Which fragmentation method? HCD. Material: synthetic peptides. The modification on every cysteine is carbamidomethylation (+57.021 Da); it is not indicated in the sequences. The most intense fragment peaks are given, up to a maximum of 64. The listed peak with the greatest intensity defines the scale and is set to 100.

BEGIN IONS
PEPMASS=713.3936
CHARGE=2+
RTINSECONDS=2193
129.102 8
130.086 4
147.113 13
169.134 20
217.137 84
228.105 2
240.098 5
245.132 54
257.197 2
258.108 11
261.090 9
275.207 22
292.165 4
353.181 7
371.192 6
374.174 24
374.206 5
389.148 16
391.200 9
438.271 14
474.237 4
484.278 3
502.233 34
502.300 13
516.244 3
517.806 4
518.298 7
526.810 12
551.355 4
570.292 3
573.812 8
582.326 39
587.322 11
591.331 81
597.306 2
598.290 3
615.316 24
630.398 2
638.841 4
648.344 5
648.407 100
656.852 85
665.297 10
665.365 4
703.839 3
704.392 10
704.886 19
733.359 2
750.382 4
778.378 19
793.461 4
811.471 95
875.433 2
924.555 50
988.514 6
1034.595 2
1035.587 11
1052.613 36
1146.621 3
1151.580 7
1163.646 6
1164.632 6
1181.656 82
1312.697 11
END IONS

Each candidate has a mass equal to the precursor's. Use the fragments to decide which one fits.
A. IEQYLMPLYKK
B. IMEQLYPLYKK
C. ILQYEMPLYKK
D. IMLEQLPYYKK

Candidate B. The matched b and y ions number 12 for A, 21 for B, 12 for C and 12 for D.

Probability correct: 99%
What each peak is: 648.407 (y5), 811.471 (y6), 656.852 (y10++), 217.137 (a2), 1181.656 (y9), 591.331 (y9++), 245.132 (b2), 924.555 (y7), 582.326 (y9-H2O++), 1052.613 (y8), 502.233 (b4), 615.316 (b5), 374.174 (b3), 275.207 (y2), 704.886 (prec-NH3++), 778.378 (b6), 389.148 (internal MEQ), 438.271 (y3), 502.300 (internal PLYK), 147.113 (y1), 526.810 (y8++), 587.322 (a5), 1312.697 (y10), 258.108 (internal EQ), 1035.587 (y8-NH3), 704.392 (prec-H2O++), 261.090 (internal ME), 129.102 (y1-H2O), 518.298 (y8-NH3++), 353.181 (internal EQL-H2O), 1151.580 (b9), 1163.646 (y9-H2O), 1164.632 (y9-NH3), 988.514 (b8), 371.192 (internal EQL), 240.098 (internal EQ-H2O), 648.344 (y10-NH3++), 374.206 (internal LYP), 292.165 (internal YK), 551.355 (y4), 130.086 (y1-NH3), 474.237 (a4), 750.382 (a6), 598.290 (b5-NH3), 257.197 (y2-H2O), 597.306 (b5-H2O), 875.433 (b7)